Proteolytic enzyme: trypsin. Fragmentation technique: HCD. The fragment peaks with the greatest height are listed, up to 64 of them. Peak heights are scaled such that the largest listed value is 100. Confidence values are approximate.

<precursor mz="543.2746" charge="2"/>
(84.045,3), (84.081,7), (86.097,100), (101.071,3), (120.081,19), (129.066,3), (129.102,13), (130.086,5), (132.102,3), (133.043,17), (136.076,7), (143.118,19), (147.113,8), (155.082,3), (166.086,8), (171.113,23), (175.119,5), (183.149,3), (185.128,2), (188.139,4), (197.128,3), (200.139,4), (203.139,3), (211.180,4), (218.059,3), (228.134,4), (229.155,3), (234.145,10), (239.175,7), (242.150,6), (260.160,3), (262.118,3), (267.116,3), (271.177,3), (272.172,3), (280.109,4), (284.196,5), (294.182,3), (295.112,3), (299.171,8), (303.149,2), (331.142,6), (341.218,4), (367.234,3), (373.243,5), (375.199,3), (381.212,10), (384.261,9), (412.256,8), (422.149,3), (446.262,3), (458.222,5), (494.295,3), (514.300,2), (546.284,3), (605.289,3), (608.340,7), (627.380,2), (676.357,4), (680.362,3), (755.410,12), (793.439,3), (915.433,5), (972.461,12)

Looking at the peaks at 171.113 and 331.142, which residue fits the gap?
For a gap of 160.029, the match is cysteine (C) with carbamidomethylation, with residue mass 160.031.

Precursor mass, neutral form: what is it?
1084.535 Da = 2 × (m/z − 1.00728).

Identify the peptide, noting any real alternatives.
LGC(+57.02)FNLFSK
Estimated probability: 0.99

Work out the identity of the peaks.
84.081: Imm-K-NH3 | 86.097: Imm-L/I | 120.081: Imm-F | 129.102: y1-H2O | 130.086: y1-NH3 | 133.043: Imm-C(cam) | 143.118: a2 | 147.113: y1 | 171.113: b2 | 200.139: internal NL-CO | 218.059: internal GC(+57.02) | 228.134: internal NL | 234.145: y2 | 262.118: internal FN | 303.149: a3 | 331.142: b3 | 381.212: y3 | 422.149: internal C(+57.02)FN | 458.222: y7++ | 494.295: y4 | 608.340: y5 | 755.410: y6 | 915.433: y7 | 972.461: y8

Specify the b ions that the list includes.
b2 and b3.

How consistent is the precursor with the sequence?
The expected m/z is 543.2761, making the error -2.7 ppm.